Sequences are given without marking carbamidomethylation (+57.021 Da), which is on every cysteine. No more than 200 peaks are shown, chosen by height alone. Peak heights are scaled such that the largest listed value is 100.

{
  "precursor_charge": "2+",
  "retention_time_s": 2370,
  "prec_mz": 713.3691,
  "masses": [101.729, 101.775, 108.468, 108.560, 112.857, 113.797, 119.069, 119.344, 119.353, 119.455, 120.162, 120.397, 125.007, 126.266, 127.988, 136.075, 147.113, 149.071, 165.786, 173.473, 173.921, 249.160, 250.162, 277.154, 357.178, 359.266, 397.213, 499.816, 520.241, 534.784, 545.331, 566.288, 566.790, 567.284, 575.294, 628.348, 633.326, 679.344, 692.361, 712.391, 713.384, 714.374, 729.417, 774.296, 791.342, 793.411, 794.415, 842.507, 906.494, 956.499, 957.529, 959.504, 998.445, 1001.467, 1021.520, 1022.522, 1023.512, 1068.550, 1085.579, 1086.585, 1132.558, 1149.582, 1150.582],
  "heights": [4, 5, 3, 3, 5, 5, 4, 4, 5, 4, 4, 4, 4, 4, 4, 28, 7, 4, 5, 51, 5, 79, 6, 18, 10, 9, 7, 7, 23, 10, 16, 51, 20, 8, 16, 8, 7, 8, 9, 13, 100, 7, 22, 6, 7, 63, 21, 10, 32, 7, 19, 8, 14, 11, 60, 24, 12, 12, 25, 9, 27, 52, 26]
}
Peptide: YIQDITM(+15.99)ADLVK - 0.99
Mods: oxidation on M7
Calculated monoisotopic mass: 1424.7221 Da
Matched intensity: 65%
Cleavages seen: 8 of 11
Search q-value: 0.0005
Protein match: Cell wall protein Ecm33 (ecm33, B6JVD3)
Neutral mass: 1424.724 Da
Stretches of unproven order: Y1-I2, A8-D9, L10-V11
Ion assignments: 147.113 y1, 359.266 y3, 545.331 y5, 692.361 y6, 793.411 y7, 397.213 y7^2, 906.494 y8, 1021.520 y9, 1149.582 y10, 575.294 y10^2, 277.154 b2, 520.241 b4, 633.326 b5, 729.417 y7-CH4SO, 957.529 y9-CH4SO, 1085.579 y10-CH4SO, 1132.558 y10-NH3, 566.288 y10-H2O^2, 249.160 a2, 357.178 int(IQD), 136.075 Y immonium, 250.162 a2+i, 566.790 y10-H2O^2+i, 794.415 y7+i, 1022.522 y9+i, 1086.585 y10-CH4SO+i, 1150.582 y10+i

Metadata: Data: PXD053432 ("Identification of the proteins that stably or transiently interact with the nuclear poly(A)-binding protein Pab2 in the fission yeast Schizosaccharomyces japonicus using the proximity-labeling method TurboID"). In terms of species, the sample is from Schizosaccharomyces japonicus. Protease for the digest: trypsin. Precursors were fragmented using HCD; instrument: Orbitrap Fusion.